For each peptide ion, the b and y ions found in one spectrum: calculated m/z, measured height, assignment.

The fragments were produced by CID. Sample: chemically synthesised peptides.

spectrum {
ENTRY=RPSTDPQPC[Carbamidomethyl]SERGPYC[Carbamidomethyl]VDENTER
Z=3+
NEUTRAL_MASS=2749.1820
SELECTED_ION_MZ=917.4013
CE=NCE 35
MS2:
519.252 <2%> (y(4))
557.268 <33%> (b(5))
648.295 <11%> (y(5))
706.323 <1%> (b(12)^2)
748.333 <4%> (y(12)^2)
763.322 <1%> (y(6))
782.379 <2%> (b(7))
856.371 <1%> (y(14)^2)
862.390 <1%> (y(7))
984.912 <2%> (y(16)^2)
1051.955 <14%> (b(18)^2)
1097.468 <100%> (y(18)^2)
1116.476 <3%> (b(19)^2)
1249.021 <2%> (y(21)^2)
1288.542 <3%> (b(22)^2)
1297.548 <4%> (y(22)^2)
1339.558 <2%> (y(11))
}

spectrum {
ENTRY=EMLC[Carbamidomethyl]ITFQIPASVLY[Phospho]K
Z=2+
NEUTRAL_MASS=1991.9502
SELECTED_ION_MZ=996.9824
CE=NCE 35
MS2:
390.142 <6%> (y(2))
503.227 <11%> (y(3))
534.205 <3%> (b(4))
602.295 <4%> (y(4))
647.289 <4%> (b(5))
673.841 <2%> (y(11)^2)
689.327 <7%> (y(5))
730.383 <7%> (y(12)^2)
748.337 <3%> (b(6))
760.364 <3%> (y(6))
810.399 <5%> (y(13)^2)
857.417 <100%> (y(7))
866.941 <3%> (y(14)^2)
895.405 <5%> (b(7))
932.461 <3%> (y(15)^2)
970.501 <34%> (y(8))
1023.464 <7%> (b(8))
1098.559 <3%> (y(9))
1136.548 <25%> (b(9))
1245.628 <20%> (y(10))
1304.638 <3%> (b(11))
1346.676 <30%> (y(11))
1391.670 <2%> (b(12))
1459.760 <6%> (y(12))
1490.738 <3%> (b(13))
1603.822 <3%> (b(14))
1619.790 <2%> (y(13))
}

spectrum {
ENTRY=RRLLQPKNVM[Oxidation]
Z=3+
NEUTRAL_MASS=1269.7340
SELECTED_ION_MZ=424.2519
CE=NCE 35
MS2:
166.053 <32%> (y(1))
265.122 <14%> (y(2))
334.222 <14%> (b(5)^2)
382.748 <4%> (b(6)^2)
446.796 <39%> (b(7)^2)
503.817 <68%> (b(8)^2)
539.378 <100%> (b(4))
553.351 <86%> (b(9)^2)
604.312 <14%> (y(5))
}